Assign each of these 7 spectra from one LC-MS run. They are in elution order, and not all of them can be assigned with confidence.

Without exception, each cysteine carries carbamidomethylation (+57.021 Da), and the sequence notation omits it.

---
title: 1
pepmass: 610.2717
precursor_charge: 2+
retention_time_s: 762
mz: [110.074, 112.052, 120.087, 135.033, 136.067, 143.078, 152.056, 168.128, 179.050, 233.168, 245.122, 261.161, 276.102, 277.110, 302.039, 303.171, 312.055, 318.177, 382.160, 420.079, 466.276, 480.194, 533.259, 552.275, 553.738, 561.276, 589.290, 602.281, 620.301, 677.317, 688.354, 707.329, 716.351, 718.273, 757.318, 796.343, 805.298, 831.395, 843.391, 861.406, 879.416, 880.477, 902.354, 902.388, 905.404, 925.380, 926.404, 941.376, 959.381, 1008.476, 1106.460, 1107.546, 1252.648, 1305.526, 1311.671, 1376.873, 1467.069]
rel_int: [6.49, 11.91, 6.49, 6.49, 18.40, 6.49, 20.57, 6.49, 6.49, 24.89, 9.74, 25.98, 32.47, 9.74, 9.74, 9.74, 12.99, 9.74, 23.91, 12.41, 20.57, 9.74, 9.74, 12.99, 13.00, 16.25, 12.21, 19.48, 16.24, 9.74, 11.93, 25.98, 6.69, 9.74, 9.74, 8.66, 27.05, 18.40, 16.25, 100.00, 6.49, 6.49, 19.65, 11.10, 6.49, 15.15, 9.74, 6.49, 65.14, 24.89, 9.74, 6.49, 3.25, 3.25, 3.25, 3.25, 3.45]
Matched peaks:
718.273,y6
805.298,y7
902.354,y8
959.381,y9
480.194,y9 2+
1106.460,y10
553.738,y10 2+
261.161,b2
318.177,b3
589.290,b6
245.122,y2-NH3
533.259,y5-H3PO4
620.301,y6-H3PO4
707.329,y7-H3PO4
861.406,y9-H3PO4
941.376,y9-H2O
1008.476,y10-H3PO4
233.168,a2
561.276,precursor-H3PO4 2+
Best hit: IFGPSSS[Phospho]TTSR
Conf.: 45%
Competing matches: IFGPSSST[Phospho]TSR (confidence 20%); IFGPSSSTT[Phospho]SR (confidence 15%); IFGPSSSTTS[Phospho]R (confidence 10%)
Too few site-determining ions to place the modification firmly.
Precursor neutral mass: 1218.529 Da

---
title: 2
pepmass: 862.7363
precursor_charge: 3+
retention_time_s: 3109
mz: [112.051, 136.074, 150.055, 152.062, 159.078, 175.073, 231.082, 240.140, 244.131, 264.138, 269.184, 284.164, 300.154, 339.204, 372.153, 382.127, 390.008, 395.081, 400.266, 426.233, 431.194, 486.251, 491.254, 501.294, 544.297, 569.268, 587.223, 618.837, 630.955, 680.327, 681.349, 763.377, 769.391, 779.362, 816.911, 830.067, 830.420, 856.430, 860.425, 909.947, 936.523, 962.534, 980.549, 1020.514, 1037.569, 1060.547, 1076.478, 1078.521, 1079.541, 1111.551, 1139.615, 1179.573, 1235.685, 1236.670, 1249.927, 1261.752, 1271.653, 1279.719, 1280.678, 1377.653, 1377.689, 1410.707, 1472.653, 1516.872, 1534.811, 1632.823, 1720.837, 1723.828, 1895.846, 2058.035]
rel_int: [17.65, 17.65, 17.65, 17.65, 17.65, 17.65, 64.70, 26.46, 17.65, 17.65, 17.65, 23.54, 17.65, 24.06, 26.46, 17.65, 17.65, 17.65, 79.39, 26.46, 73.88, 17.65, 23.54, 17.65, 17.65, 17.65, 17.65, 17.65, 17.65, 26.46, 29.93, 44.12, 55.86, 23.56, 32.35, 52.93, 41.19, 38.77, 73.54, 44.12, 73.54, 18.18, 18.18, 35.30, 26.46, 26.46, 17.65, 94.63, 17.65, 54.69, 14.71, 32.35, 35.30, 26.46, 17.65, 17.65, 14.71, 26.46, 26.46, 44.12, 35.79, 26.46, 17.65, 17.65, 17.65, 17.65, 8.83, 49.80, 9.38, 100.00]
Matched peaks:
400.266,y3
1078.521,y9
1179.573,y10
1377.689,y12
1632.823,y15
816.911,y15 2+
860.425,y16 2+
909.947,y17 2+
2058.035,y20
980.549,y9-H3PO4
1279.719,y12-H3PO4
680.327,y12-H2O 2+
1534.811,y15-H3PO4
1020.514,y20-H2O 2+
284.164,b3-H3PO4
431.194,b4-H3PO4
769.391,b8-H3PO4
856.430,b9-H3PO4
1111.551,b12-H3PO4
1410.707,b15-H3PO4
830.067,precursor-H3PO4 3+
159.078,internal-GT
300.154,internal-TPT
339.204,internal-PAAV
426.233,internal-PAAVS
Best hit: S[Phospho]LTM[Oxidation]PAAVSPGTPTTPTTPTT[Phospho]PRK
Conf.: 50%
Competing matches: S[Phospho]LTM[Oxidation]PAAVSPGTPTTPTT[Phospho]PTTPRK (confidence 20%); SLT[Phospho]M[Oxidation]PAAVSPGTPTTPTTPTT[Phospho]PRK (confidence 5%); something unlisted (confidence 25%)
Too few site-determining ions to place the modification firmly.
Precursor neutral mass: 2585.187 Da

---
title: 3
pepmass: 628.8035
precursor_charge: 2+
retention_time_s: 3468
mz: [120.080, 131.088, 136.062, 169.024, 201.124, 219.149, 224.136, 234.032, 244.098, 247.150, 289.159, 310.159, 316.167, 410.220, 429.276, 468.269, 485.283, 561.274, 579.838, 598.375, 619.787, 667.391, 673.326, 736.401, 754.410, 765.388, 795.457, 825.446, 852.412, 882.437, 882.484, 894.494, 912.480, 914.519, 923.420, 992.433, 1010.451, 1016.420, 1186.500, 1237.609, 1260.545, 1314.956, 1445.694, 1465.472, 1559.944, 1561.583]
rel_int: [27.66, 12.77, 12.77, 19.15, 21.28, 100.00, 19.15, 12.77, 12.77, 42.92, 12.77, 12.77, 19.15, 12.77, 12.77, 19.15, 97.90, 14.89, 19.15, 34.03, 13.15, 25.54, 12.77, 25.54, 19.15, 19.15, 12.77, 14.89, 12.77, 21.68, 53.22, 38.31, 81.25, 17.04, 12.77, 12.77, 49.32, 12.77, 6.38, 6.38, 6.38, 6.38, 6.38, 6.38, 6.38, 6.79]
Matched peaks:
289.159,y2
485.283,y4
598.375,y5
852.412,y7
923.420,y8
1010.451,y9
667.391,y6-H3PO4
754.410,y7-H3PO4
825.446,y8-H3PO4
912.480,y9-H3PO4
992.433,y9-H2O
316.167,b3-H2O
561.274,b6-H3PO4
219.149,a2
619.787,precursor-H2O 2+
120.080,F immonium
Best hit: FVSASS[Phospho]LPVNR
Conf.: 90%
Competing matches: FVSAS[Phospho]SLPVNR (confidence 5%)
Too few site-determining ions to place the modification firmly.
Modifications: phosphorylation on S6; Precursor neutral mass: 1255.592 Da

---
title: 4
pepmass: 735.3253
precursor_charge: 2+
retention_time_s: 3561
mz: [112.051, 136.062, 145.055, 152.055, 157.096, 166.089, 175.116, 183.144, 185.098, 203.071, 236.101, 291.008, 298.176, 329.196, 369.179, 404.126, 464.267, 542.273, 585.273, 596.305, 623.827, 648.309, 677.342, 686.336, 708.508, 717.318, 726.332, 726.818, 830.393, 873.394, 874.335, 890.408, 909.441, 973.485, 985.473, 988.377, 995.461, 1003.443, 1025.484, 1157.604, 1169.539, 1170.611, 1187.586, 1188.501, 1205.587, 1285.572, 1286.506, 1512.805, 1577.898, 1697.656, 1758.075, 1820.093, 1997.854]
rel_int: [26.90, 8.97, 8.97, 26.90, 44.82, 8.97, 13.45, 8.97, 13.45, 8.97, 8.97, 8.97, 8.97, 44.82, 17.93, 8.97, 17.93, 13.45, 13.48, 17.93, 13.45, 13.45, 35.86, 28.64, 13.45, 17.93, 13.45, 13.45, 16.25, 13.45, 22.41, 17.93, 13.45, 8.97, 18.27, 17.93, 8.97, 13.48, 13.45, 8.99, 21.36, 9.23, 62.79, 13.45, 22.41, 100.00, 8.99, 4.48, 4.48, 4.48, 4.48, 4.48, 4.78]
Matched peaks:
175.116,y1
329.196,y3
874.335,y8
988.377,y9
1188.501,y11
1285.572,y12
369.179,b4
596.305,b6
830.393,b8
542.273,y6-H3PO4
890.408,y9-H3PO4
1187.586,y12-H3PO4
157.096,a2
686.336,precursor-H3PO4 2+
726.332,precursor-H2O 2+
726.818,precursor-NH3 2+
298.176,internal-PSL
Best hit: SPPSLNSFGSS[Phospho]PGR
Conf.: 80%
Competing matches: SPPSLNSFGS[Phospho]SPGR (confidence 15%)
Too few site-determining ions to place the modification firmly.
Precursor neutral mass: 1468.636 Da

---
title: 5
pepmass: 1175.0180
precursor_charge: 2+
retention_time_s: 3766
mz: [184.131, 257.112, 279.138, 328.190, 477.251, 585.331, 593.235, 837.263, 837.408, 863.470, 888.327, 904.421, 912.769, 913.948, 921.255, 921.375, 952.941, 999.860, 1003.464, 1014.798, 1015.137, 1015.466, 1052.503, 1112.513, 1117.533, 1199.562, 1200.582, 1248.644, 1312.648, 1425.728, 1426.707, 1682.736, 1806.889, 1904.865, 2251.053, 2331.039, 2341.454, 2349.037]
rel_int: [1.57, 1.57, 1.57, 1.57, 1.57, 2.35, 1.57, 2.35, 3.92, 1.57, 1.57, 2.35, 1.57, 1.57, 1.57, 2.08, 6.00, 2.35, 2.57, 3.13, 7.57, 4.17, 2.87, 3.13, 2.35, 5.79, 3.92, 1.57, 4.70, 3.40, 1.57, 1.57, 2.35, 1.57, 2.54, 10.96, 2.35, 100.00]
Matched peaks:
837.408,y7
1112.513,y10
1199.562,y11
1312.648,y12
1425.728,y13
904.421,y16 2+
1904.865,y17
952.941,y17 2+
1003.464,y18 2+
1248.644,y12-CH4SO
1806.889,y17-H3PO4
1052.503,b10-H3PO4
2349.037,precursor
Best hit: DNNTPS[Phospho]QSIISSSTSTM[Oxidation]QNLK
Conf.: 50%
Competing matches: DNNTPSQS[Phospho]IISSSTSTM[Oxidation]QNLK (confidence 40%)
Too few site-determining ions to place the modification firmly.
Precursor neutral mass: 2348.021 Da

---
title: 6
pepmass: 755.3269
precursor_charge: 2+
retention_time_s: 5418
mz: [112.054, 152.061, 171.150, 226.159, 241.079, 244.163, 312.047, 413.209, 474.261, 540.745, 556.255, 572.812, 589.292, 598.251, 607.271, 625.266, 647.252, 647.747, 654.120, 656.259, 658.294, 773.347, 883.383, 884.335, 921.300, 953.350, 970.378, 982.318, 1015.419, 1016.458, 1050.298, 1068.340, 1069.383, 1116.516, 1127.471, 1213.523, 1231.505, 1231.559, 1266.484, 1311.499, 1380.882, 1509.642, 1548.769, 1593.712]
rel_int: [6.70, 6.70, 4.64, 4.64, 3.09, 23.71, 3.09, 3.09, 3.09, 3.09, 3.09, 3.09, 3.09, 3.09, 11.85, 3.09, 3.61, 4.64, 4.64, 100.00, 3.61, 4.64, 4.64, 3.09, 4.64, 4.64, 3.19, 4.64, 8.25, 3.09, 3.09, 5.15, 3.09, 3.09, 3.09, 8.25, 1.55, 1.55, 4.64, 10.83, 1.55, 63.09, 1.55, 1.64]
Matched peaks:
244.163,y2
474.261,y4
589.292,y5
1311.499,y11
656.259,y11 2+
1266.484,b11
658.294,y6-H3PO4
773.347,y7-H3PO4
1015.419,y9-H3PO4
1213.523,y11-H3PO4
607.271,y11-H3PO4 2+
647.252,y11-H2O 2+
647.747,y11-NH3 2+
171.150,a2
1509.642,precursor
Best hit: VVPTNQDS[Phospho]DTEPK
Conf.: 90%
Competing matches: none in contention
Modifications: phosphorylation on S8; Precursor neutral mass: 1508.639 Da

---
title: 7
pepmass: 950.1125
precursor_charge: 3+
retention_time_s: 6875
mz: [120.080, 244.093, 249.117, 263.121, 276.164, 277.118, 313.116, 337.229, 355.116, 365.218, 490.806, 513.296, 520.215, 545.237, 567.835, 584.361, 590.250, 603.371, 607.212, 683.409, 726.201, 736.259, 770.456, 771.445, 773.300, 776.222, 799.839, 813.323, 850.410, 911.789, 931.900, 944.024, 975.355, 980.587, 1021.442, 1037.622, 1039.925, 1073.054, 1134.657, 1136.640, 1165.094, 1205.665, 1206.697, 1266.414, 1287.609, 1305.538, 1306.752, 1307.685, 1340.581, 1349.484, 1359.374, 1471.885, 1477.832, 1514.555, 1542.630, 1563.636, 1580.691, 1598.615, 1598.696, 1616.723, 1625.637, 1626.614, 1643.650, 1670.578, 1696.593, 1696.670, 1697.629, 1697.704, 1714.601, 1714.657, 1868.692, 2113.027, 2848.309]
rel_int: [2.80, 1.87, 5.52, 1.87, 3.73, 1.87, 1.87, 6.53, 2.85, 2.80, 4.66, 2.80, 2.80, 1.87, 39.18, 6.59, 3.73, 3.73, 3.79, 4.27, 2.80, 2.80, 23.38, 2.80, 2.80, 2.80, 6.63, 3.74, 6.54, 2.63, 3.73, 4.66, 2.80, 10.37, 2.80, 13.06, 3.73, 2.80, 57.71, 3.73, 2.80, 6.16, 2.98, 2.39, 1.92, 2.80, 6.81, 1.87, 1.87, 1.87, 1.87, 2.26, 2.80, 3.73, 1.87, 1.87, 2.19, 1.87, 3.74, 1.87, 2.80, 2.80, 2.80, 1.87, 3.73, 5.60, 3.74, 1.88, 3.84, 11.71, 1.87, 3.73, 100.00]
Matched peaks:
584.361,y5
683.409,y6
770.456,y7
980.587,y9
490.806,y9 2+
1037.622,y10
1134.657,y11
567.835,y11 2+
1306.752,y13
277.118,b2
1643.650,b15
1714.657,b16
1039.925,b20 2+
1073.054,y22-NH3 2+
1625.637,b15-H2O
1626.614,b15-NH3
813.323,b15-H2O 2+
1696.670,b16-H2O
1697.629,b16-NH3
2848.309,precursor
244.093,internal-DQ
365.218,internal-PGPI
120.080,F immonium
Best hit: FEDQS[Phospho]ETSSSHGGITAPGPISVAQLPR
Conf.: 30%
Competing matches: FEDQSETSSS[Phospho]HGGITAPGPISVAQLPR (confidence 20%); FEDQSETSS[Phospho]SHGGITAPGPISVAQLPR (confidence 15%); FEDQSETS[Phospho]SSHGGITAPGPISVAQLPR (confidence 15%); something unlisted (confidence 20%)
Too few site-determining ions to place the modification firmly.
Precursor neutral mass: 2847.316 Da

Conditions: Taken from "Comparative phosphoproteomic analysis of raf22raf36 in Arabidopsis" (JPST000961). Sample: Arabidopsis thaliana. enzyme=trypsin. Recorded on TripleTOF 5600.